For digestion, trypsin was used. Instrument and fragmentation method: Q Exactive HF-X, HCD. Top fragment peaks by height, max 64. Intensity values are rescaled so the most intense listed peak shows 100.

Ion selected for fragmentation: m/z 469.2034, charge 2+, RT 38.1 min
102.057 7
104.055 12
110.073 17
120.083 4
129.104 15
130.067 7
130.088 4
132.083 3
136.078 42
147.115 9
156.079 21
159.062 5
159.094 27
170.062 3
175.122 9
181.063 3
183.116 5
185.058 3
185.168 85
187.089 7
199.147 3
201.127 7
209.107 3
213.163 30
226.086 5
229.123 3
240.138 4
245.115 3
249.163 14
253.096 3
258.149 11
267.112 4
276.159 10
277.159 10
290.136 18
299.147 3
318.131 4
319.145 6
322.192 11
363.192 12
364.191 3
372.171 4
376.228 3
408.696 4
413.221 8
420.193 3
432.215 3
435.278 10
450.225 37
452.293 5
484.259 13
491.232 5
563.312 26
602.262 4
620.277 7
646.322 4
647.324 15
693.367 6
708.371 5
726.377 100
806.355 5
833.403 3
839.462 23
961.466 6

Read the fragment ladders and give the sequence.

The precursor ion (m/z 469.2034, charge 2+) has a neutral mass of 936.392 Da.

From a start of water plus a proton (19.018), the y ions read from the C-terminal end:
y1 156.079: +137.061 = H
y2 319.145: +163.066 = Y
y3 420.193: +101.048 = T
y4 491.232: +71.039 = A
y5 620.277: +129.045 = E
y6 806.355: +186.078 = W
From the final y ion to the full peptide (MH+): 131.04 = M

The peptide matched here is MWEATYH; its mass is calculated as 936.380 Da.

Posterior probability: 99%
Fragment matches: 136.08 imm(Y) | 159.09 imm(W) | 156.08 y1 | 290.14 a2 | 110.07 imm(H) | 104.06 imm(M) | 102.06 imm(E) | 620.28 y5 | 319.15 y2 | 491.23 y4 | 806.36 y6 | 602.26 y5-H2O | 318.13 b2 | 420.19 y3